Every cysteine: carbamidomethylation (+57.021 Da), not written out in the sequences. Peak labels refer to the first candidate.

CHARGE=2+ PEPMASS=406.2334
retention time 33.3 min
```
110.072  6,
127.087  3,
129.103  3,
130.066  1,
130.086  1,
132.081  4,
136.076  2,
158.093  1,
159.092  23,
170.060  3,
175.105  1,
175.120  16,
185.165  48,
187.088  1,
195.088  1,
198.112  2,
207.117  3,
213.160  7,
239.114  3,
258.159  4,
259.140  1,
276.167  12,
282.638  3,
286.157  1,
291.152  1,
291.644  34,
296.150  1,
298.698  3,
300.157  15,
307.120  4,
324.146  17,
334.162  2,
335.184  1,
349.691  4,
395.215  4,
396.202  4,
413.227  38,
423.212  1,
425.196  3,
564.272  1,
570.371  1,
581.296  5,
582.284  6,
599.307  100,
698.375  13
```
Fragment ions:
175.120	y1 +R
276.167	y2 +T
413.227	y3 +H
599.307	y4 +W
300.157	y4^2
698.375	y5 +V
349.691	y5^2
213.160	b2 +LV
158.093	y1-17
258.159	y2-18
259.140	y2-17
395.215	y3-18
396.202	y3-17
581.296	y4-18
582.284	y4-17
291.152	y4-18^2
291.644	y4-17^2
185.165	a2
239.114	internal HT
286.157	internal VW
296.150	internal WH-28
324.146	internal WH
423.212	internal VWH
425.196	internal WHT
110.072	H immonium
159.092	W immonium
Peptide candidates:
1) LVWHTR: 99%
Molecular formula: C38H58N12O8
Calculated mass: 810.4501 Da
Precursor error: +2.7 ppm
Intensity explained: 90%
Backbone bonds with an ion: 5 of 5
Measured neutral mass: 810.452 Da
Residues whose order the peaks leave open: none

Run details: Species of origin: Homo sapiens. For these spectra the fragmentation method was HCD.